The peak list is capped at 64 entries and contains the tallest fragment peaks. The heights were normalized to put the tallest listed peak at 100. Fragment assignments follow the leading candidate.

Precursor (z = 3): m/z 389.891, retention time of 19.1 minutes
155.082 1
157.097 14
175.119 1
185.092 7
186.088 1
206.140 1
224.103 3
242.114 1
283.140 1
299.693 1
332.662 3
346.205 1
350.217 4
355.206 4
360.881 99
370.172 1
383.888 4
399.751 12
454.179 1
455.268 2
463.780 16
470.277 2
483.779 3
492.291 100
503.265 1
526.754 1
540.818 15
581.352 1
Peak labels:
y(1)+	175.119
y(5)++	299.693
y(6)++	350.217
y(7)++	399.751
y(8)++	463.780
y(9)++	492.291
y(10)++	540.818
y(10)+++	360.881
b(2)+	185.092
b(3)+	242.114
b(4)+	370.172
y(5)-NH3+	581.352
y(8)-NH3++	455.268
y(9)-NH3++	483.779
b(3)-H2O+	224.103
a(2)+	157.097
prec-H2O+++	383.888
int(PG)	155.082
int(GQ)	186.088
int(PGQ)	283.140
Matches:
1) SPGQVTPRGLR | almost certain, 99%
Mods: none | Elemental formula: C49H86N18O15 | Share of listed intensity explained: 95% | Backbone bonds with an ion: 7 of 10

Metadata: Fragmentation technique: HCD. Sample: chemically synthesised peptides.